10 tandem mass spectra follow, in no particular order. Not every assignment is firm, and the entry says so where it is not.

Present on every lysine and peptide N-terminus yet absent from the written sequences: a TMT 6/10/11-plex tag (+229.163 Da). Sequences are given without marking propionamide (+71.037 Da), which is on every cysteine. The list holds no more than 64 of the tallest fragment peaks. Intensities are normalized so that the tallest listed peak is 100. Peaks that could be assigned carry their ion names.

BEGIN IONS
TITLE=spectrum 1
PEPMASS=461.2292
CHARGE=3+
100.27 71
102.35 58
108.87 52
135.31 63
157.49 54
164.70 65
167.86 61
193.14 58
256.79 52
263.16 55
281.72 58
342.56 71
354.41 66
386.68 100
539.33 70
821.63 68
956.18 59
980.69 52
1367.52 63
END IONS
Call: none found

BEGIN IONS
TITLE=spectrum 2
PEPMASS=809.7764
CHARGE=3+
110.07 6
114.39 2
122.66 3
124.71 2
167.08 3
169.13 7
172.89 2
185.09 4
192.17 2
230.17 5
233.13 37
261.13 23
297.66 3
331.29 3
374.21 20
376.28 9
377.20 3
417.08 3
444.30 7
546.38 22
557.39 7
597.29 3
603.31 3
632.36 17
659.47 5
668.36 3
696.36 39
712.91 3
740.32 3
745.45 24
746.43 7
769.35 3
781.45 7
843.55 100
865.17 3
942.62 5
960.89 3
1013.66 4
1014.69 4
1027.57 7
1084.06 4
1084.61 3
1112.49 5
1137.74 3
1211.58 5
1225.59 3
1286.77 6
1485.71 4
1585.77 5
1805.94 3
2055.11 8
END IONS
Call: unidentified

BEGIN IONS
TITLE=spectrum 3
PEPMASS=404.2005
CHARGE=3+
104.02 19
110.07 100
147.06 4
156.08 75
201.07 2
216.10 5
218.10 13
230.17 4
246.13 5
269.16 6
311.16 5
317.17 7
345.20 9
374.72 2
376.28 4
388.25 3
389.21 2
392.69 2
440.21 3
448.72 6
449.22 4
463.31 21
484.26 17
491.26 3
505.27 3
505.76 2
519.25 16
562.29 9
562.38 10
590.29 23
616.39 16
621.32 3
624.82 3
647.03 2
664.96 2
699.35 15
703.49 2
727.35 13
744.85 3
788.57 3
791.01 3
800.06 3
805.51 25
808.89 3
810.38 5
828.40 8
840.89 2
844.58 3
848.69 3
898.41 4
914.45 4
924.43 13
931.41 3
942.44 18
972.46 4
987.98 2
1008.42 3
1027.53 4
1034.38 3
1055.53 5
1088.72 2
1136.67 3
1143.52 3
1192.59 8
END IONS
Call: unidentified

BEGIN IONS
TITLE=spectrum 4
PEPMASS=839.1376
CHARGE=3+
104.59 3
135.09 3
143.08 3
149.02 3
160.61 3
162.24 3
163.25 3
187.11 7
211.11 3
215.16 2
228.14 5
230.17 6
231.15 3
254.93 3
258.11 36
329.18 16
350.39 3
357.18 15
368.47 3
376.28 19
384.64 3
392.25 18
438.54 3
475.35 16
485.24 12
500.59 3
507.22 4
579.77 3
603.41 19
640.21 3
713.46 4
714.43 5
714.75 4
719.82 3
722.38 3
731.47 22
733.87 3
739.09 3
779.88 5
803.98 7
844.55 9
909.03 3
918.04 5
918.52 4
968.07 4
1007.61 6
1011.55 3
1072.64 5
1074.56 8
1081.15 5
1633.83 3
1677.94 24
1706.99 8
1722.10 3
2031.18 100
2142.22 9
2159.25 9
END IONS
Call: no confident match

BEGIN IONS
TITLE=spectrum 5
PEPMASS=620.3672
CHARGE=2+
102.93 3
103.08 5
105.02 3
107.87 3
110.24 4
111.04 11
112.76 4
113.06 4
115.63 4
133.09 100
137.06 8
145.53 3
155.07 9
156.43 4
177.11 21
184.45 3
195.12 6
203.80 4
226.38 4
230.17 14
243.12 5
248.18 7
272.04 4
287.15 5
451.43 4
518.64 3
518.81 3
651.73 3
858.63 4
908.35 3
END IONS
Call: unknown

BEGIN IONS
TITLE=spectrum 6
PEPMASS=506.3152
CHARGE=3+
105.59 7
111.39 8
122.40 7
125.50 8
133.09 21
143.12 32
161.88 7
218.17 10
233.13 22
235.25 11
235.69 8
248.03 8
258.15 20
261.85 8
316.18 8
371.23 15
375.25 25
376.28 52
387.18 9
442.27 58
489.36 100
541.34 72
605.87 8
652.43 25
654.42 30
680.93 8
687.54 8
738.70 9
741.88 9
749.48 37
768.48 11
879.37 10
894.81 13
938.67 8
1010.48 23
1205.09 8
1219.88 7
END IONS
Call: no confident match

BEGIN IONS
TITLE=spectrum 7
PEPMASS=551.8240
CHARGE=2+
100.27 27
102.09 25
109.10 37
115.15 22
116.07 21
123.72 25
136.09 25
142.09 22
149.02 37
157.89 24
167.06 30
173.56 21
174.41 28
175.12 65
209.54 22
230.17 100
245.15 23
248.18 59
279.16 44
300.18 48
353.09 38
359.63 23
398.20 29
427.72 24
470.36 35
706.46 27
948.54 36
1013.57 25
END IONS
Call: unknown

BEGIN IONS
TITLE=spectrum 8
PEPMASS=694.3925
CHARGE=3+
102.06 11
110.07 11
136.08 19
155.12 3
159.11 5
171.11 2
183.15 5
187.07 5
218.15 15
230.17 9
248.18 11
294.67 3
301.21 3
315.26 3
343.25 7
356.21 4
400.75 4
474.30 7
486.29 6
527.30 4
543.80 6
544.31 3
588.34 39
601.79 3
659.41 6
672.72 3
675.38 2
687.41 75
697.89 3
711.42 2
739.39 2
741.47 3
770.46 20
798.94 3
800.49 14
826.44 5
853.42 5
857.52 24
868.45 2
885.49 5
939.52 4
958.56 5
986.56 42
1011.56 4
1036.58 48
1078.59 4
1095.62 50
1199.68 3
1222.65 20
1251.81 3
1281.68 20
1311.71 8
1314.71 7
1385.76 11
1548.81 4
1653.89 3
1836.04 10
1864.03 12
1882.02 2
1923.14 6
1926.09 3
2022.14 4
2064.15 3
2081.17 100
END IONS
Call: no confident match

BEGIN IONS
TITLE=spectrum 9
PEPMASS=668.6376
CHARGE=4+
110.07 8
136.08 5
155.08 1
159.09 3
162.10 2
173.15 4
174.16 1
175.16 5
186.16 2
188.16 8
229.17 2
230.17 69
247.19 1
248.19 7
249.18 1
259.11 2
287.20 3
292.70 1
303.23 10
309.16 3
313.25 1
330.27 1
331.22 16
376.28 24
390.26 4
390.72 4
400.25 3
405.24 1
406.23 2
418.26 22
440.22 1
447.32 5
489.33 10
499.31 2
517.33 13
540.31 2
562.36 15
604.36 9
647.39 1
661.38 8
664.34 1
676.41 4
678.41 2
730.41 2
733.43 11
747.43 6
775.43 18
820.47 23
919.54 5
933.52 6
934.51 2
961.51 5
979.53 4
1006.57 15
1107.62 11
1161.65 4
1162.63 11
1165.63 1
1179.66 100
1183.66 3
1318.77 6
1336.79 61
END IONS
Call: no reliable match

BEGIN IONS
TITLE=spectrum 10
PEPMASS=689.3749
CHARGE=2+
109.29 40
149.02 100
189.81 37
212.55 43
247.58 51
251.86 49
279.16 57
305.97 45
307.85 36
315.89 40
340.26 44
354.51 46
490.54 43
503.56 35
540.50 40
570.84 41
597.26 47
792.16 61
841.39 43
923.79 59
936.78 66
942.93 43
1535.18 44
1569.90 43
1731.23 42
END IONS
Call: unassigned

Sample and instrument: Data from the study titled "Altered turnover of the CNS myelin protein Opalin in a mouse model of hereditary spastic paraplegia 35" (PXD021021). In terms of species, the sample is from Mus musculus. Digest: trypsin. Data acquired on LTQ Orbitrap Velos. Fragment m/z values are singly charged equivalents where a charge could be assigned, and as recorded otherwise.